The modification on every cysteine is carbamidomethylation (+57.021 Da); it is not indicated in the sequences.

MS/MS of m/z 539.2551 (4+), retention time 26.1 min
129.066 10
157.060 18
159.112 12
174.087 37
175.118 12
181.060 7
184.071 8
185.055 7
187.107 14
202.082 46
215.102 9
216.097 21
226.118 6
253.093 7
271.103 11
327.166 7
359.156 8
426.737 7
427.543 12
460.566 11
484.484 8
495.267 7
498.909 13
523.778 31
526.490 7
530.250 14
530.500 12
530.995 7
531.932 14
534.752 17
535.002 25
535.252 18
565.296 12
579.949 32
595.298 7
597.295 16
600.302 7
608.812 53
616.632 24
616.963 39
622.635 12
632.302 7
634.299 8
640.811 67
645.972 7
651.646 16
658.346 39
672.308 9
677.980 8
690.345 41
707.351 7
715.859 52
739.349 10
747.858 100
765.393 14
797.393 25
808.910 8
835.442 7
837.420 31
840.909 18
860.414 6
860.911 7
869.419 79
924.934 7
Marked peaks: 159.112: internal-SV-CO | 174.087: a2 | 175.118: y1 | 184.071: b2-H2O | 185.055: b2-NH3 | 187.107: internal-SV | 202.082: b2 | 215.102: internal-VD | 216.097: internal-SQ | 271.103: b3-H2O | 359.156: internal-GSVD | 426.737: y7²⁺ | 427.543: y11³⁺ | 460.566: y12³⁺ | 495.267: y8²⁺ | 498.909: y13³⁺ | 523.778: y9²⁺ | 531.932: y14³⁺ | 534.752: precursor-H2O⁴⁺ | 535.002: precursor-NH3⁴⁺ | 535.252: precursor-NH3⁴⁺ M+1 | 565.296: y10-CH4SO²⁺ | 579.949: y16³⁺ | 597.295: y10²⁺ | 608.812: y11-CH4SO²⁺ | 622.635: y17³⁺ | 632.302: y11-NH3²⁺ | 640.811: y11²⁺ | 651.646: y18³⁺ | 658.346: y12-CH4SO²⁺ | 690.345: y12²⁺ | 715.859: y13-CH4SO²⁺ | 739.349: y13-NH3²⁺ | 747.858: y13²⁺ | 765.393: y14-CH4SO²⁺ | 797.393: y14²⁺ | 808.910: y15-CH4SO²⁺ | 835.442: y7-NH3 | 837.420: y16-CH4SO²⁺ | 840.909: y15²⁺ | 860.414: y16-H2O²⁺ | 860.911: y16-NH3²⁺ | 869.419: y16²⁺ | 924.934: y17-NH3²⁺
Top hit: NSSQGSVDVSM(+15.99)GHSSFISRR
ID confidence: 99%
Modifications: oxidation on M11
Precursor mass error: -0.3 ppm
Cleavages seen: 13 of 19
From protein: Forkhead box protein K2 (FOXK2, Q01167)
Residues: 59-78
Order taken from the database: N1-S2, S14-R19

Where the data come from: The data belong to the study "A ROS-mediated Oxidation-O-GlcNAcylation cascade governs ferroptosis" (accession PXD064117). Sample from Homo sapiens. The sample: material: immunoprecipitated FOXK2 protein; extract: FOXK2 immunoprecipitation, S-Trap digest. The enzyme used for digestion was trypsin. MS instrument: Orbitrap Fusion Lumos | fragmentation: HCD.